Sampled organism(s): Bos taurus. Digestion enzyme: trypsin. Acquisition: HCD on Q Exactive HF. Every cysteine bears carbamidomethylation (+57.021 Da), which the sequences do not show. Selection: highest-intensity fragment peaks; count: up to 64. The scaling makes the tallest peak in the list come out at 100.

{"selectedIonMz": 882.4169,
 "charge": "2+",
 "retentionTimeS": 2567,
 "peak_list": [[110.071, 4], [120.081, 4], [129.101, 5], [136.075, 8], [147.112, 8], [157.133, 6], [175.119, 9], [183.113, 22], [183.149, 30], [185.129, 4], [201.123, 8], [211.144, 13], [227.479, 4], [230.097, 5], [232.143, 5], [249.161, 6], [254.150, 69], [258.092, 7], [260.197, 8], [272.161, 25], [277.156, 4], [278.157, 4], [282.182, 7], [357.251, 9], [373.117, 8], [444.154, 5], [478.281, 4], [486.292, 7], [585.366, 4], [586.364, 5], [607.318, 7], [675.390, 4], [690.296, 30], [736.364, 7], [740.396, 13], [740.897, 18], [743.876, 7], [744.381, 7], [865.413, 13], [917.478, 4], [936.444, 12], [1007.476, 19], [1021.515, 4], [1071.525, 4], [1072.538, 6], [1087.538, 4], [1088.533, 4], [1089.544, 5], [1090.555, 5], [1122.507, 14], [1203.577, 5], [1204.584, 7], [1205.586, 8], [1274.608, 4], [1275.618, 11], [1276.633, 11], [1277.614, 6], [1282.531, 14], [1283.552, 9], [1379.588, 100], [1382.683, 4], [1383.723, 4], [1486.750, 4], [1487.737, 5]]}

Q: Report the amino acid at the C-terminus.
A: It is arginine (R).

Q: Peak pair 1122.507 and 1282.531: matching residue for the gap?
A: The match is cysteine (C) with carbamidomethylation: gap 160.024, residue mass 160.031.

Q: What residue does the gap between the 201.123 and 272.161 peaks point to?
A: Taking the difference yields 71.038, in agreement with alanine (A), residue mass 71.037.

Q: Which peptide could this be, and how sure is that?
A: LSALPCDAAEEEFVGR [99%]

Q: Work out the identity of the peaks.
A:
y(12)	1379.588
b(3)-H2O	254.150
int. LP-CO	183.149
y(12) 2+	690.296
b(3)	272.161
b(2)-H2O	183.113
y(9)	1007.476
y(10)	1122.507
y(11)	1282.531
int. LP	211.144
y(7)	865.413
y(8)	936.444
y(1)	175.119
b(2)	201.123
int. PCD	373.117
int. PC	258.092
y(6)	736.364
y(5)	607.318
int. ALP	282.182
int. AL-CO	157.133
y(2)	232.143
int. PCDA	444.154
int. PC-CO	230.097
y(4)	478.281
int. AL	185.129
imm(F)	120.081

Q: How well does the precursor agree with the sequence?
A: The theoretical m/z is 882.4171, which gives an error of -0.2 ppm.

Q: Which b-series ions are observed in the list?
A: b2 and b3.

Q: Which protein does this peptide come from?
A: Small ribosomal subunit protein uS9m (MRPS9, Q58DQ5), residues 228 to 243.